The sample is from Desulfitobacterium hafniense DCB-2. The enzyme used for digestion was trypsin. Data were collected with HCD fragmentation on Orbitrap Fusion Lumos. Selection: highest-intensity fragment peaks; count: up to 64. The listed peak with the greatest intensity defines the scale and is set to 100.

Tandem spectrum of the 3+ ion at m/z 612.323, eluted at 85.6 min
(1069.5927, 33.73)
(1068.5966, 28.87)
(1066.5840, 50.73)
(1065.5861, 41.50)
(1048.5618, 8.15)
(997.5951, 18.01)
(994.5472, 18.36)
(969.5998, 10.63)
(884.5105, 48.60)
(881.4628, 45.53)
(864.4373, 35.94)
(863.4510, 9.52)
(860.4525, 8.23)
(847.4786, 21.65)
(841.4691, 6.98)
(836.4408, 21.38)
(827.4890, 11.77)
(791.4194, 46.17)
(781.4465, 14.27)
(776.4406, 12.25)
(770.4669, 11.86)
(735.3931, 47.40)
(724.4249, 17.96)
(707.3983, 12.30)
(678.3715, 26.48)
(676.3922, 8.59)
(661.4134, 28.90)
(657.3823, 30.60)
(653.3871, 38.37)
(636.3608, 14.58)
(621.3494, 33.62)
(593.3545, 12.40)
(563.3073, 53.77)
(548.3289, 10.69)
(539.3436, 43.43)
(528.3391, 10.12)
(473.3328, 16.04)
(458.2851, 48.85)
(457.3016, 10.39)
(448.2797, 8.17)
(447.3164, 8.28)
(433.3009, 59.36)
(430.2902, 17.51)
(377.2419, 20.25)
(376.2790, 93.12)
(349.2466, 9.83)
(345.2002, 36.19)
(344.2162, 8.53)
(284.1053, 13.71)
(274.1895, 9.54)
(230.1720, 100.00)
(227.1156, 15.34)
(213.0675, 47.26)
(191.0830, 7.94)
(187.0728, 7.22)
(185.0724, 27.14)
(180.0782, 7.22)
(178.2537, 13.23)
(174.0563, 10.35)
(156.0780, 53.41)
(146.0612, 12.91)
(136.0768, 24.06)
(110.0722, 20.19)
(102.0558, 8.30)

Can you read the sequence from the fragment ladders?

The precursor's neutral mass is 1833.947 Da, given m/z 612.323 and charge 3+.

The y series is read from the C-terminus and starts from water plus a proton (19.018):
y1 376.2790: +357.2612 = K(+229.16)
y2 539.3436: +163.0646 = Y
y3 653.3871: +114.0435 = N
y4 724.4249: +71.0378 = A
y5 781.4465: +57.0216 = G
Gap between the last y ion and the whole peptide (MH+): 1053.51 = a gap that this step does not resolve

b ladder (N-terminus first), start = proton (1.007):
b1 345.2002: +344.1929 = D with the terminal +229.16
b2 458.2851: +113.0849 = L/I
b3 621.3494: +163.0643 = Y
b4 678.3715: +57.0221 = G
b5 735.3931: +57.0216 = G
b6 864.4373: +129.0442 = E

Between the cleavages of b 864.4373 and y 781.4465, by the precursor mass: 190.08 = W(+3.99)

Assigned peptide [+229.1629]-DLYGGEW[+3.9949]GANYK[+229.1629], theoretical mass 1833.930 Da. The steps do not tell L from I, so the letters chosen there are not shown by the ladders.

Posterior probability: 90%
Fragment annotation: imm. E at 102.0558, imm. Y at 136.0768, cleaved tag at 230.1720, b1 at 345.2002, y1 at 376.2790, a2 at 430.2902, b2 at 458.2851, y2 at 539.3436, a3 at 593.3545, b3 at 621.3494, y3-NH3 at 636.3608, y3 at 653.3871, b4 at 678.3715, y4-NH3 at 707.3983, y4 at 724.4249, b5 at 735.3931, y5 at 781.4465, a6 at 836.4408, b6 at 864.4373